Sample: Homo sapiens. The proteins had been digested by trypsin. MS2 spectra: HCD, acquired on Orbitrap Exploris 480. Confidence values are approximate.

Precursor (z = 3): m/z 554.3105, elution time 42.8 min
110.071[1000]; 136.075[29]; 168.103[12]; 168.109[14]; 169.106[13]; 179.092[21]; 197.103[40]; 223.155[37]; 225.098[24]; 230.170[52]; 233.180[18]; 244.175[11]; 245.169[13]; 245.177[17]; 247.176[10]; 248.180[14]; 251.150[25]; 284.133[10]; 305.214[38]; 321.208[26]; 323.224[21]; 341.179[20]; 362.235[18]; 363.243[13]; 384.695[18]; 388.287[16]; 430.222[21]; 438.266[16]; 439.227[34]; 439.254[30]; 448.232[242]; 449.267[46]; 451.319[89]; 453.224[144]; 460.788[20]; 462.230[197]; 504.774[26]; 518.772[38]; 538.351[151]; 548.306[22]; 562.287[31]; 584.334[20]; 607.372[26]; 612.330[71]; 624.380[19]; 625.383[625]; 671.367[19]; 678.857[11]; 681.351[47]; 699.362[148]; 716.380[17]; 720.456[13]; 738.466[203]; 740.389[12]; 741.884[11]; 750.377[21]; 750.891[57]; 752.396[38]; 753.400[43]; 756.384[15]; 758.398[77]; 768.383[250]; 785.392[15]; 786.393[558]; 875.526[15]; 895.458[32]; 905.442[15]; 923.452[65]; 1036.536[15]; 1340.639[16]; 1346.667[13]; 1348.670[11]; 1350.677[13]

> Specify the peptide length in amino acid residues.
It contains 10 residues.

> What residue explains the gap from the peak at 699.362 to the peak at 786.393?
A residue mass of 87.032, that of serine (S), matches the observed gap of 87.031.

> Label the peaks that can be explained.
H immonium at 110.071 | Y immonium at 136.075 | int(SH-CO) at 197.103 | int(HI-CO) at 223.155 | int(SH) at 225.098 | int(HI) at 251.150 | cleaved tag at 305.214 | b1+ at 362.235 | y5++ at 438.266 | b2+ at 449.267 | y1+ at 451.319 | b6-H2O++ at 453.224 | b6++ at 462.230 | b7++ at 518.772 | y2+ at 538.351 | prec-H2O+++ at 548.306 | b8++ at 562.287 | a3+ at 584.334 | y3-H2O+ at 607.372 | b3+ at 612.330 | y3+ at 625.383 | a4+ at 671.367 | b4-H2O+ at 681.351 | b4+ at 699.362 | y4-H2O+ at 720.456 | y4+ at 738.466 | a5+ at 758.398 | b5-H2O+ at 768.383 | b5+ at 786.393 | y5+ at 875.526 | a6+ at 895.458 | b6-H2O+ at 905.442 | b6+ at 923.452 | b7+ at 1036.536

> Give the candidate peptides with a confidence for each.
[TMTpro]-GSYSSHISSK[TMTpro]
Confidence in the match: 0.99

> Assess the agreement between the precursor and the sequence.
The theoretical m/z is 554.3099, which gives an error of +1.2 ppm.

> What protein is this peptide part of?
Zinc finger E-box-binding homeobox 1 (ZEB1, P37275), residues 281 to 290; the same sequence is also encoded elsewhere (other genes: 1).

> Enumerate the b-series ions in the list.
b1, b2, b3, b4, b5, b6, b7 and b8.